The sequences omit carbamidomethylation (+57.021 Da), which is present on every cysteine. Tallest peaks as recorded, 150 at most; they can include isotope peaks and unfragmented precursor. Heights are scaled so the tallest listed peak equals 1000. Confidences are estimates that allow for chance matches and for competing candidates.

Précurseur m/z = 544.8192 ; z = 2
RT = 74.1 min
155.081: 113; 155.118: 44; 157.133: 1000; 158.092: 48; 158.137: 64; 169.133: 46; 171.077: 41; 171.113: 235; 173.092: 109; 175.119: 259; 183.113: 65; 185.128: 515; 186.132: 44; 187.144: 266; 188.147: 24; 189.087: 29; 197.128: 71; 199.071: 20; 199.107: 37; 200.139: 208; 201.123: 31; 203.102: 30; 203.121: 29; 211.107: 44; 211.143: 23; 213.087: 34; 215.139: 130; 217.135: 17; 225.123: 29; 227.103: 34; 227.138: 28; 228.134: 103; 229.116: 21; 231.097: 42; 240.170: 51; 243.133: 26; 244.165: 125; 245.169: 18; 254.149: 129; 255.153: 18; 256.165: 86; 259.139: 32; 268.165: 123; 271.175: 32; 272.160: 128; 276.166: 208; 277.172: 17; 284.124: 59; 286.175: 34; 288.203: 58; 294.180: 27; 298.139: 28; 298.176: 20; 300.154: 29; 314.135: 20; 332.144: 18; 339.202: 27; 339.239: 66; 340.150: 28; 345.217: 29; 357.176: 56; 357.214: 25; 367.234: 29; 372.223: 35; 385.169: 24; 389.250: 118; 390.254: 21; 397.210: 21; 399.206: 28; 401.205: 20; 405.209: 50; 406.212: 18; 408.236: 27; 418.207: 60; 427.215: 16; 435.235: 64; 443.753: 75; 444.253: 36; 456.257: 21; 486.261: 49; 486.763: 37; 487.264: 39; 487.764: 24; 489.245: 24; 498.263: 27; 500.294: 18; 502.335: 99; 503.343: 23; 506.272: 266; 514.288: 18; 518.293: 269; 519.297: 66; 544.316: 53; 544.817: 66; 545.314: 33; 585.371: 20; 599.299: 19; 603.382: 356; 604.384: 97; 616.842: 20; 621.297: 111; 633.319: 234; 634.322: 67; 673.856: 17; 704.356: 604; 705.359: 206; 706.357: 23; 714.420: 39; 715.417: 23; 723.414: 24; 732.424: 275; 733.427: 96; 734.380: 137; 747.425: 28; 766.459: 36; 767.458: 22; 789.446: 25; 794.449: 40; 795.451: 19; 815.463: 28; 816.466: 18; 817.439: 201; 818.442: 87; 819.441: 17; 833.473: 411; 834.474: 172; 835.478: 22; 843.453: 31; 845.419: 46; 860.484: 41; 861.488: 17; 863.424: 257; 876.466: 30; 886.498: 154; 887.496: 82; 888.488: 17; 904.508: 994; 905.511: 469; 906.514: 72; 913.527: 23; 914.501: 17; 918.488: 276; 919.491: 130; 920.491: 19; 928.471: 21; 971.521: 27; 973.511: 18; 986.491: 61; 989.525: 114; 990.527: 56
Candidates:
1) AIATETLTLR [0.99]
Modified residues: none | Theoretical neutral mass: 1087.6237 Da | Error: +0.1 ppm | Matched intensity: 52% | Species: Ruegeria pomeroyi
Labelled peaks: 155.081 internal AT-H2O, 157.133 a2, 158.092 y1-NH3, 158.137 a2 iso1, 173.092 internal AT, 175.119 y1, 185.128 b2, 186.132 b2 iso1, 187.144 internal TL-CO, 188.147 internal TL-CO iso1, 197.128 internal TL-H2O, 203.102 internal TE-CO, 213.087 internal TE-H2O, 215.139 internal TL, 231.097 internal TE, 256.165 b3, 268.165 internal IAT-H2O, 271.175 y2-NH3, 286.175 internal IAT, 288.203 y2, 314.135 internal TET-H2O, 332.144 internal TET, 339.202 b4-H2O, 357.214 b4, 372.223 y3-NH3, 389.250 y3, 390.254 y3 iso1, 408.236 y7-H2O++, 443.753 y8-H2O++, 444.253 y8-H2O++ iso1, 486.261 b5, 500.294 y9-H2O++, 502.335 y4, 544.817 prec++, 545.314 prec++ iso1, 585.371 y5-H2O, 603.382 y5, 604.384 y5 iso1, 714.420 y6-H2O, 715.417 y6-H2O iso1, 732.424 y6, 733.427 y6 iso1, 815.463 y7-H2O, 816.466 y7-H2O iso1, 833.473 y7, 834.474 y7 iso1, 835.478 y7 iso2, 886.498 y8-H2O, 887.496 y8-H2O iso1, 904.508 y8, 905.511 y8 iso1, 906.514 y8 iso2
Likely interfering peptide: VATLADLETR, 2+, precursor 544.80. Ions: 171.113 b2, 272.160 b3, 276.166 y2, 405.209 y3, 518.293 y4, 633.319 y5, 704.356 y6, 817.439 y7, 918.488 y8, 989.525 y9

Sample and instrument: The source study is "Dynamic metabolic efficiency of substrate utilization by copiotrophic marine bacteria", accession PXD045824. Species listed for the study: Alteromonas macleodii and Ruegeria pomeroyi DSS-3. Sample conditions: strain: DSS-3; material: cells; medium: acetate. Digestion of the proteins employed trypsin. Spectrometer: Orbitrap Fusion.